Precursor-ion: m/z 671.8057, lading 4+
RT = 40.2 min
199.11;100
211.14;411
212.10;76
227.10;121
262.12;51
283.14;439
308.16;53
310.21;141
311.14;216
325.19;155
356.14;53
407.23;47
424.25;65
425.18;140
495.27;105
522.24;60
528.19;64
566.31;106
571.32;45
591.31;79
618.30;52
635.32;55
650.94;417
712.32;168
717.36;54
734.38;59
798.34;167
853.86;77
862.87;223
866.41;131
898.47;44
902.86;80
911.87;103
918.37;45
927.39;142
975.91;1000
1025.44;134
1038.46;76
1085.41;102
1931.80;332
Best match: YFNPLVPEEGDGGRDGDGNEAGGPHK
Conf.: 99%
Elemental formula: C114H166N34O42
Monoisotopic mass: 2683.1899 Da
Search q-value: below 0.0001
Protein: Peptidase M20 domain-containing protein 2 (SMACR_07765, A0A8S8ZP68)
Species: Sordaria macrospora
Measured neutral mass: 2683.194 Da
Ions assigned:
y5 495.27
y6 566.31
y9 866.41
y11 1038.46
y15^2 712.32
y17^2 798.34
y18^2 862.87
y19^2 927.39
y20^2 975.91
y20^3 650.94
y21^2 1025.44
b2 311.14
b3 425.18
b4 522.24
b5 635.32
b6 734.38
y18-H2O^2 853.86
b5-NH3 618.30
b6-NH3 717.36
a2 283.14
PE-CO internal 199.11
PL internal 211.14
NP internal 212.10
PE internal 227.10
FN internal 262.12
PLV internal 310.21
NPL internal 325.19
PEE internal 356.14
NPLV internal 424.25
PEEGD internal 528.19

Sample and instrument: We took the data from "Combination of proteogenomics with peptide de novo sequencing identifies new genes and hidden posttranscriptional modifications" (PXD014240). Organism(s): Sordaria macrospora. Experimental condition: strain: R19027 (wild type); genotype: wild type; genome: PRJNA391581; material: mycelium; time: 7 days; medium: BMM liquid medium; method: trypsin digestion, pH 8. Protein cleavage by trypsin.